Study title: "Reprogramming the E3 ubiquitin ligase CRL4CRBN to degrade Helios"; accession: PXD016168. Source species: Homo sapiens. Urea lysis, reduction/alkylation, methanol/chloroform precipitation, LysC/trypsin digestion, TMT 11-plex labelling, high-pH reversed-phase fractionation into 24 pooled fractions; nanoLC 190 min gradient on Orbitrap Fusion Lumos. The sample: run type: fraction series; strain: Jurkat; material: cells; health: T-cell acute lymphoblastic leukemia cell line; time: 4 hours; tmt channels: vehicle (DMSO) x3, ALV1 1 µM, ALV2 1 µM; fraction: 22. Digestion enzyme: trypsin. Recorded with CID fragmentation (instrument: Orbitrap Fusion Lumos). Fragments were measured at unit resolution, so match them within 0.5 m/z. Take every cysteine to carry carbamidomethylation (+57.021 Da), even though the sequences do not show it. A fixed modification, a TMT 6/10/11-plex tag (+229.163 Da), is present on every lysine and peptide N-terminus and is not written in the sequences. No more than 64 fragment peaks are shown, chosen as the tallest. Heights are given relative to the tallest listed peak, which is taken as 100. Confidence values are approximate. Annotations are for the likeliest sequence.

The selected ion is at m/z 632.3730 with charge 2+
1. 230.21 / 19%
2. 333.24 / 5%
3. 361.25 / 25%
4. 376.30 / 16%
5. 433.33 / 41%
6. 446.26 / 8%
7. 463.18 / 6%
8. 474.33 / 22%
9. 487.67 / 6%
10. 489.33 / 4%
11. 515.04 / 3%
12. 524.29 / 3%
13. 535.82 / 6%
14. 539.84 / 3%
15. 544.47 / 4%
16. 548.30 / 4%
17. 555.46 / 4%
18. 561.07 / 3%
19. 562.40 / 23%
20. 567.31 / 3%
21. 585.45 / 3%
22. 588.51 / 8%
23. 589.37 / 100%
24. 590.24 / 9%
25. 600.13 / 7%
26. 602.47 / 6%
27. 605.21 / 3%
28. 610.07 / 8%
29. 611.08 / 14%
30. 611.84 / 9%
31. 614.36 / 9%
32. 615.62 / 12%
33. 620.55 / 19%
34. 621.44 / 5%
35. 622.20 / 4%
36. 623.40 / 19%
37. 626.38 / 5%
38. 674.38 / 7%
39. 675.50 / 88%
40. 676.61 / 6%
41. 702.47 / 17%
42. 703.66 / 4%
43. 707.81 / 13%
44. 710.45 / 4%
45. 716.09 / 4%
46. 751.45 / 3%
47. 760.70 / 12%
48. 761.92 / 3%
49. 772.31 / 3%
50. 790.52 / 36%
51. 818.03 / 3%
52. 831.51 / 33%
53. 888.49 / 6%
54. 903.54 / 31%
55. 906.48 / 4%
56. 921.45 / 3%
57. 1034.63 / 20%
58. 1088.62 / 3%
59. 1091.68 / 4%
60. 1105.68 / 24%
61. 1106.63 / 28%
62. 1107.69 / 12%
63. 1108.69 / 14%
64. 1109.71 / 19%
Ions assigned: y(1) +K 376.30; y(2) +G 433.33; y(3) +E 562.40; y(4) +I 675.50; y(5) +D 790.52; y(6) +I 903.54; b(1) +M 361.25; b(2) +I 474.33; b(3) +D 589.37; b(4) +I 702.47; b(5) +E 831.51; b(6) +G 888.49; y(3)-H2O 544.47; a(1) 333.24; a(2) 446.26; p-H2O++ 623.40; b(3) iso1 590.24; y(4) iso1 676.61; b(4) iso1 703.66
First choice: MIDIEGK
Confidence: very high
Calculated mass: 1262.7310 Da; Precursor error: +0.4 ppm; Explained intensity: 58%; Backbone bonds with an ion: 6 of 6; Source protein: Gem-associated protein 5 (GEMIN5, Q8TEQ6); Organism: Homo sapiens; Observed mass: 1262.731 Da